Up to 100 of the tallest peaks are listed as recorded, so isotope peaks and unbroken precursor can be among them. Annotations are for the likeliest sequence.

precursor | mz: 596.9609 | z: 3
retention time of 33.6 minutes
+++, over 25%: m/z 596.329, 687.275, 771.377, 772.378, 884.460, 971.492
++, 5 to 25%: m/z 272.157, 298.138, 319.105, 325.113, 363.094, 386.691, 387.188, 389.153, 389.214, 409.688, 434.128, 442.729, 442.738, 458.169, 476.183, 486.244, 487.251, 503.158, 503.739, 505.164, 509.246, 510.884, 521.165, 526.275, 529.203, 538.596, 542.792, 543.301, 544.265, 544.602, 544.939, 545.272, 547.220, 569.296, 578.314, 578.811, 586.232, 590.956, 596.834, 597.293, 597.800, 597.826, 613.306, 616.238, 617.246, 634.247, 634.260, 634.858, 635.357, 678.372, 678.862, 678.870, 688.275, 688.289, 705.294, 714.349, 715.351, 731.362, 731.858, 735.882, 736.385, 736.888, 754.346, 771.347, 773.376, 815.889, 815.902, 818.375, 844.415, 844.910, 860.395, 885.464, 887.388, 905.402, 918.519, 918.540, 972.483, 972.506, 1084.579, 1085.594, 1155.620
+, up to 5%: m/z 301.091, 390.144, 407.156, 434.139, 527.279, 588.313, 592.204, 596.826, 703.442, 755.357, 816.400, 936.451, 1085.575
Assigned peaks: 301.091 = b3-H2O | 319.105 = b3 | 387.188 = internal DSLA | 389.214 = y4 | 434.139 = b4 | 442.729 = y9²⁺ | 476.183 = internal C[+57.0215]DSL | 486.244 = y10²⁺ | 503.158 = b5-H2O | 509.246 = y5-NH3 | 521.165 = b5 | 526.275 = y5 | 527.279 = y5+i | 542.792 = y11²⁺ | 544.265 = y16³⁺ | 544.602 = y16³⁺+i | 544.939 = y16³⁺+2i | 545.272 = y16³⁺+3i | 569.296 = y12-H2O²⁺ | 578.314 = y12²⁺ | 578.811 = y12²⁺+i | 590.956 = precursor-H2O³⁺ | 613.306 = y6 | 616.238 = b6-H2O | 617.246 = b6-H2O+i | 634.247 = b6 | 634.858 = y13²⁺ | 678.372 = y14²⁺ | 678.870 = y14²⁺+i | 687.275 = b7-H2O | 688.275 = b7-H2O+i | 705.294 = b7 | 714.349 = y7 | 715.351 = y7+i | 735.882 = y15²⁺ | 736.385 = y15²⁺+i | 736.888 = y15²⁺+2i | 754.346 = y8-NH3 | 755.357 = y8-NH3+i | 771.377 = y8 | 772.378 = y8+i | 773.376 = y8+2i | 815.902 = y16²⁺ | 816.400 = y16²⁺+i | 818.375 = b8 | 844.415 = y17²⁺ | 844.910 = y17²⁺+i | 884.460 = y9 | 885.464 = y9+i | 887.388 = b9-H2O | 905.402 = b9 | 971.492 = y10 | 1084.579 = y11 | 1085.575 = y11+i | 1155.620 = y12
Candidates, best first: {"TGC[+57.0215]DSLAISIGTSHGANK": "very strong"}
Mods: carbamidomethylation on C3; Theoretical neutral mass: 1787.8472 Da; Precursor mass error: +7.6 ppm; Explained intensity: 69%; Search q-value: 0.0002; Organism: Candidatus Lokiarchaeum; Measured neutral mass: 1787.861 Da; Residues the ladder does not order: G15-K18

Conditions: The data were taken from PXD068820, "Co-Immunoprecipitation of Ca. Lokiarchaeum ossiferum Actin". Sample from Candidatus Lokiarchaeum ossiferum. Conditions of this sample: material: formaldehyde-crosslinked cell lysate; treatment: IgG beads (control); extract: immunoprecipitation, on-bead digest. Enzyme: trypsin. MS instrument: timsTOF HT.